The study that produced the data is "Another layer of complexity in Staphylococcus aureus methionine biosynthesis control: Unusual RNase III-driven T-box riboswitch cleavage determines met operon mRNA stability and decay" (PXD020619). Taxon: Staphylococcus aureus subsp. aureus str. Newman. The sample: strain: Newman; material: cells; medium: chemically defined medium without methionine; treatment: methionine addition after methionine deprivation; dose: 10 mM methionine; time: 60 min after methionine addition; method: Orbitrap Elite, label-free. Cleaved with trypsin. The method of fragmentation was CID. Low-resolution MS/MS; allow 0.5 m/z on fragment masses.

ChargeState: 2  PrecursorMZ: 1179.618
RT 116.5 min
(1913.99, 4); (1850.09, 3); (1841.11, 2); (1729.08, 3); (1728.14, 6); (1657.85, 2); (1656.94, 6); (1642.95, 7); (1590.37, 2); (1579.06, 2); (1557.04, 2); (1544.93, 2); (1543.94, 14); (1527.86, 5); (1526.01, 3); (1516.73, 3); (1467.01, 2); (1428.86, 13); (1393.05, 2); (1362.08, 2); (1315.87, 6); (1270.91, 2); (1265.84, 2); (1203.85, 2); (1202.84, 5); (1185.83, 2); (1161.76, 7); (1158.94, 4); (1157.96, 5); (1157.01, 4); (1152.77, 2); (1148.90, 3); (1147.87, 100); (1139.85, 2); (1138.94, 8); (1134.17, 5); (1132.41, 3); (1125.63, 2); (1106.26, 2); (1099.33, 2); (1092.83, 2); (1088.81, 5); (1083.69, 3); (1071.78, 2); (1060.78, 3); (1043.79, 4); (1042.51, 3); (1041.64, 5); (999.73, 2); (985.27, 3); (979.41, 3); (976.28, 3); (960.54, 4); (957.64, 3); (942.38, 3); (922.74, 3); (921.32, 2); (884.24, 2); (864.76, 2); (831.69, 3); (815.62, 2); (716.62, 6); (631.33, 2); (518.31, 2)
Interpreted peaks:
| m/z | ion |
|---|---|
| 716.62 | y7 |
| 831.69 | y8 |
| 960.54 | y9 |
| 1088.81 | y10 |
| 1202.84 | y11 |
| 1315.87 | y12 |
| 1428.86 | y13 |
| 1543.94 | y14 |
| 1656.94 | y15 |
| 1728.14 | y16 |
| 1841.11 | y17 |
| 985.27 | y18(2+) |
| 1106.26 | y20(2+) |
| 518.31 | b4 |
| 815.62 | b7 |
| 1043.79 | b9 |
| 1270.91 | b11 |
| 1527.86 | b13 |
| 1642.95 | b14 |
| 1913.99 | b17 |
| 1526.01 | y14-18 |
| 1138.94 | b10-18 |
| 1203.85 | y11+i |
| 1544.93 | y14+i |
| 1657.85 | y15+i |
| 1729.08 | y16+i |
Possible sequences:
- M(ox)ELQLAIDLLNKEDAAELANK [99%]
PTMs: oxidation on M1 | Chemical formula: C101H172N26O36S | Explained intensity: 37% | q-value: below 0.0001 | Protein: 3-hexulose-6-phosphate synthase (SAV0570, Q99W39) | Location: 1-21 | Measured neutral mass: 2357.221 Da | Order taken from the database: E2-L3, A15-E17, L18-K21